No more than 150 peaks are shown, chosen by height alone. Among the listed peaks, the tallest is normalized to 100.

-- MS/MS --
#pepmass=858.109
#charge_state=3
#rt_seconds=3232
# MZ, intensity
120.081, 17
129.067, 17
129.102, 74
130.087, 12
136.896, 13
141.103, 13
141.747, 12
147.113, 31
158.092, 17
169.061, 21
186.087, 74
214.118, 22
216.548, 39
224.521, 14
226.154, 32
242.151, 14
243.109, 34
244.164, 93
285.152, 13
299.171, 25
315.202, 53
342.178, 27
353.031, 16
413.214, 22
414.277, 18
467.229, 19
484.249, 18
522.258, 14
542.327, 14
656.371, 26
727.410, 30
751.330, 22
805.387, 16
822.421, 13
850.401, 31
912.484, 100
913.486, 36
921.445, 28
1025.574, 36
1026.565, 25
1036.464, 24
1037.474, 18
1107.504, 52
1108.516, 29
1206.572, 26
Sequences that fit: {"DGVNVEHVADAVNAGVLGQANQVAPK": "99%"}
Mods: none | Formula: C109H178N34O38 | Share of listed intensity explained: 80% | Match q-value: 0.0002 | Residues whose order the peaks leave open: D1-H7, N13-V16, G18-Q19
Labelled peaks:
- internal-AG, 129.07
- y1-H2O, 129.10
- y1-NH3, 130.09
- y1, 147.11
- internal-NA-CO, 158.09
- internal-NA, 186.09
- internal-VN, 214.12
- y2-H2O, 226.15
- internal-NQ, 243.11
- y2, 244.16
- internal-LGQ, 299.17
- y3, 315.20
- internal-NQV, 342.18
- internal-ANQV, 413.21
- y4, 414.28
- b5-H2O, 467.23
- y5, 542.33
- y6, 656.37
- y7, 727.41
- b7, 751.33
- b8, 850.40
- y9, 912.48
- y9 iso1, 913.49
- b9, 921.45
- y10, 1025.57
- b10, 1036.46
- b10 iso1, 1037.47
- b11, 1107.50
- b11 iso1, 1108.52
- b12, 1206.57

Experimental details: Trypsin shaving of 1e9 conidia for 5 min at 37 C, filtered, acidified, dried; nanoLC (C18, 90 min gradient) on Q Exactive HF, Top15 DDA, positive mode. Conditions of this sample: material: conidial surface peptides (trypsin shaving); medium: potato dextrose agar. The enzyme used for digestion was trypsin. Which instrument? Q Exactive HF.